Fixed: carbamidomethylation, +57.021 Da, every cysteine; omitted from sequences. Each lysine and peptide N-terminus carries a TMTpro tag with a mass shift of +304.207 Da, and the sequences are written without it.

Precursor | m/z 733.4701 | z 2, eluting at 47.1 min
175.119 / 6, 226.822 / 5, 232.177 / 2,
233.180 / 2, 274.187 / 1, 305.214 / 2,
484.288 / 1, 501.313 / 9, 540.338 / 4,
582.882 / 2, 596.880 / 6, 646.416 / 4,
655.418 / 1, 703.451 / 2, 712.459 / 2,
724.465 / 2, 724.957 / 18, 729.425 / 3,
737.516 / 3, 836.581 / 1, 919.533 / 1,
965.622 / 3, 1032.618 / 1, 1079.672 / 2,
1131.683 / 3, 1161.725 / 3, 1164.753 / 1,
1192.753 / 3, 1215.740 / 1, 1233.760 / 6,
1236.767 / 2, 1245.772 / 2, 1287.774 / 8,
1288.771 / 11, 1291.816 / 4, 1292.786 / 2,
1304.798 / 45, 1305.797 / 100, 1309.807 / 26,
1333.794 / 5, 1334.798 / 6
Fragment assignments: y1+ = 175.119; y2+ = 274.187; y4+ = 501.313; y6+ = 729.425; b1+ = 737.516; b2+ = 836.581; b3+ = 965.622; b4+ = 1079.672; b4++ = 540.338; b5+ = 1192.753; b5++ = 596.880; b6+ = 1291.816; b6++ = 646.416; y4-NH3+ = 484.288; a5+ = 1164.753; precursor-H2O++ = 724.465; precursor-NH3++ = 724.957; cleaved tag = 305.214
First choice: KVENIVR (secure)
Calculated monoisotopic mass: 1464.9273 Da
Precursor error: -1.2 ppm
Intensity explained: 24%
Bond coverage: 6 of 6
Residues whose order the peaks leave open: none

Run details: For digestion, trypsin was used. MS used: Orbitrap Fusion Lumos.